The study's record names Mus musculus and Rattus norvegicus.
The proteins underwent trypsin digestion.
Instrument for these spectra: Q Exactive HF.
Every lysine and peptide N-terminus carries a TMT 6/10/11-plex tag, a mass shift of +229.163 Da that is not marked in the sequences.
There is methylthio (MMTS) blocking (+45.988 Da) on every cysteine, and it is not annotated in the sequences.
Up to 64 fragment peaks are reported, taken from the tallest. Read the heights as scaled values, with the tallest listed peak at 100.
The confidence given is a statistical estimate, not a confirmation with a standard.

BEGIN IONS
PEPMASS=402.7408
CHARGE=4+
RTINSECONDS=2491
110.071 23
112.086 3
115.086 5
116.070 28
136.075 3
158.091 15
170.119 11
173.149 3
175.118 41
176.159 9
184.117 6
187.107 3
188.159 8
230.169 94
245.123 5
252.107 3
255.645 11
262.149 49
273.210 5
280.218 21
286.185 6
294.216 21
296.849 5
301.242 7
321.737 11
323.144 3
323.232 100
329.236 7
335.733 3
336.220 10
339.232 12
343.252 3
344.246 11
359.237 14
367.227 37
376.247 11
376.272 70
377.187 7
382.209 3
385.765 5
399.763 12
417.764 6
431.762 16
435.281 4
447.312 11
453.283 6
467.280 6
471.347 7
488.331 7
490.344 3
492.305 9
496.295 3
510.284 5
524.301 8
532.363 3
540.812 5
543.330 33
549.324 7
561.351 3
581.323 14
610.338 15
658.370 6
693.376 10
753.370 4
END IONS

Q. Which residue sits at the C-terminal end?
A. Residue: lysine (K).

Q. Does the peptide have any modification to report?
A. Yes, the peptide has oxidation on M2.

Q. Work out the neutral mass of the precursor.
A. 1606.934 Da, i.e. (m/z − 1.00728) × 4.

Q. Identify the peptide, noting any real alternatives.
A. KM(ox)QANNAK
Match probability: 99%

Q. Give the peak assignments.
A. {"230.17": "tag ion", "294.22": "b1(2+)", "376.27": "y1", "431.76": "b3(2+)", "447.31": "y2", "467.28": "b4(2+)", "524.30": "b5(2+)", "561.35": "y3", "581.32": "b6(2+)", "658.37": "y4-NH3"}

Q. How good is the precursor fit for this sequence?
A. The computed m/z is 402.7431; the error is therefore -5.7 ppm.

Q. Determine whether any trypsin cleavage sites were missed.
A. Total missed: 1 (after K1).

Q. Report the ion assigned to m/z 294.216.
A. The annotation at m/z 294.216 is b1(2+), which stands for the first residue (K), charge 2+.